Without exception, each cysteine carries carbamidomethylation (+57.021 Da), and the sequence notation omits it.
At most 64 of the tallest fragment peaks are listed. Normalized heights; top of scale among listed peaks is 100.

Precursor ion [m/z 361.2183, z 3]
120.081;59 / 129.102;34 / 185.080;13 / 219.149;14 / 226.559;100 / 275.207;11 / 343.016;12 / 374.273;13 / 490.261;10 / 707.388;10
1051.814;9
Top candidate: KFVDAFVKK (90%)
Formula: C53H84N12O12
Precursor error: -0.1 ppm
Bonds covered: 3 of 8
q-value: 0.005
Precursor neutral mass: 1080.633 Da
Order not fixed by the main ion series: K1-D4, A5-F6
Fragment ions: immonium F = 120.081; y1-H2O = 129.102; y3 = 374.273; y2 = 275.207; b4 = 490.261

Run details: The sample originates from Fervidobacterium islandicum. Conditions of this sample: strain: H-21; genome: CP126499. Protein cleavage by trypsin. Spectra were acquired on Orbitrap Exploris 480.